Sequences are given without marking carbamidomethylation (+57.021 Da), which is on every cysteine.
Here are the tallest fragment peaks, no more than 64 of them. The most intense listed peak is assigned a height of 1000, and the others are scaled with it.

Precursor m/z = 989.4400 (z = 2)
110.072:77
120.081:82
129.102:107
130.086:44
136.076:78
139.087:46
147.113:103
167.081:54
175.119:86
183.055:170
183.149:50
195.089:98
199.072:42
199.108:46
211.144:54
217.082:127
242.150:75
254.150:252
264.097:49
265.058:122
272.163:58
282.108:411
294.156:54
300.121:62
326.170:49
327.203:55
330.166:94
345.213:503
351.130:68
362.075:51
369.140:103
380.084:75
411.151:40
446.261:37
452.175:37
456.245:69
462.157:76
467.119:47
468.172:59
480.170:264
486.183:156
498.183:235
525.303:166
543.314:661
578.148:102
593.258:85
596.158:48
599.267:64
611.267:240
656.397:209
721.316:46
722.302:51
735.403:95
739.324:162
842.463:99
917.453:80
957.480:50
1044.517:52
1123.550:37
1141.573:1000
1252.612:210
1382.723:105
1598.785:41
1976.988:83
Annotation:
y1: 147.113
y3: 345.213
y4: 446.261
y5: 543.314
y6: 656.397
y8: 842.463
y9: 957.480
y10: 1044.517
y11: 1141.573
y13: 1382.723
y15: 1598.785
b2: 265.058
b3: 380.084
b4: 467.119
b5: 596.158
y1-H2O: 129.102
y1-NH3: 130.086
y3-H2O: 327.203
y5-H2O: 525.303
y12-NH3: 1252.612
b2-H3PO4: 167.081
b3-H3PO4: 282.108
b3-H2O: 362.075
b4-H3PO4: 369.140
b5-H3PO4: 498.183
b5-H2O: 578.148
b6-H3PO4: 611.267
b7-H3PO4: 739.324
IP-CO internal: 183.149
SE-H2O internal: 199.072
PT internal: 199.108
IP internal: 211.144
SE internal: 217.082
LQ internal: 242.150
PDS internal: 300.121
DIP internal: 326.170
SEL internal: 330.166
PSDAD internal: 486.183
PSDADI internal: 599.267
Peptide: S(+79.97)PDSELQPSDADIPTPTK, fairly confident, 95%
Elemental formula: C80H129N20O36P
Precursor mass error: +1.9 ppm
Bond coverage: 13 of 17
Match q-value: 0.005

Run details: The study covers Spodoptera frugiperda and Trichoplusia ni. Sample details: strain: Sf21; material: cells; extract: tryptic peptides, high pH reversed-phase prefractionated; method: MaxQuant Andromeda peak list, HCD FTMS. Proteins were cut into peptides with trypsin. Peaks come from MaxQuant's processed lists, in which most multiply charged fragments are given as 1+.